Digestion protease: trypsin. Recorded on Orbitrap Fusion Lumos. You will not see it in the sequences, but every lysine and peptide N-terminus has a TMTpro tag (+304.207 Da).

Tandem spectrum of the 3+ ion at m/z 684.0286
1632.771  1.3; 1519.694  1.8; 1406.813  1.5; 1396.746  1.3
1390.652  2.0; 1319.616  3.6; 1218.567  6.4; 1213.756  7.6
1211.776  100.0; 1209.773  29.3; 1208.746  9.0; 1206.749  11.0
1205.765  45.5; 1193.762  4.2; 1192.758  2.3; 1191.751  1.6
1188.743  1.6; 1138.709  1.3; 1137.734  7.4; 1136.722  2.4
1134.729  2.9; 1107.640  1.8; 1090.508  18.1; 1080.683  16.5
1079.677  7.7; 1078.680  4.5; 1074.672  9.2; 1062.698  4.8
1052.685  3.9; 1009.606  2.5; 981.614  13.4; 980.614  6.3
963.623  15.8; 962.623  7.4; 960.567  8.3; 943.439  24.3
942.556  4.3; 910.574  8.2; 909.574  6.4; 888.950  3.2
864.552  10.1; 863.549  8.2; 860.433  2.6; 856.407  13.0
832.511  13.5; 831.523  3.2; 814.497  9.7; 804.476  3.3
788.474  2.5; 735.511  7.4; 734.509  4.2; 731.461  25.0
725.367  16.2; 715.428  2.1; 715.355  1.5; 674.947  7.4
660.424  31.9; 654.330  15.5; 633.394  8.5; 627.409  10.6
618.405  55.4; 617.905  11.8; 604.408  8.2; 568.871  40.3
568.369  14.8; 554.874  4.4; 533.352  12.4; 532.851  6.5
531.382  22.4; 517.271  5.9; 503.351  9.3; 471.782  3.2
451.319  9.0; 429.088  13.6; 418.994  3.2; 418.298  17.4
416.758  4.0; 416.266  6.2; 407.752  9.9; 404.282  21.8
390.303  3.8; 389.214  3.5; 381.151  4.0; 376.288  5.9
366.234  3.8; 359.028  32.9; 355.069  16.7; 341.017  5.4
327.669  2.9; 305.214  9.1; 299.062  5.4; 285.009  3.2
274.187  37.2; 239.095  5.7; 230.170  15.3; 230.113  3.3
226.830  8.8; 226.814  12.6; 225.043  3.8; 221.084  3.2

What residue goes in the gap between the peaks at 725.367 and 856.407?
It works out to 131.040, which fits methionine (M) (residue mass 131.040).

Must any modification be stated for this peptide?
No.

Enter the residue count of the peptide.
Number of residues: 15.

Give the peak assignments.
274.187: y2 | 389.214: y3 | 517.271: y4 | 654.330: y5 | 327.669: y5++ | 725.367: y6 | 856.407: y7 | 943.439: y8 | 1090.508: y9 | 1218.567: y10 | 1319.616: y11 | 1390.652: y12 | 1519.694: y13 | 1632.771: y14 | 418.298: b1 | 531.382: b2 | 660.424: b3 | 731.461: b4 | 832.511: b5 | 960.567: b6 | 1107.640: b7 | 1396.746: b10 | 888.950: b13++ | 814.497: b5-H2O | 942.556: b6-H2O | 390.303: a1 | 381.151: int(HQD) | 305.214: intact tag

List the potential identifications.
LIEATQFSMAHQDVR
Reliability: 99%

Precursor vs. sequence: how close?
Calculation gives m/z 684.0285, hence an error of +0.1 ppm.

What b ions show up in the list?
b1, b2, b3, b4, b5, b6, b7, b10 and b13.

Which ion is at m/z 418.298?
The signal at m/z 418.298 corresponds to b1, namely the first residue (L), charge 1+.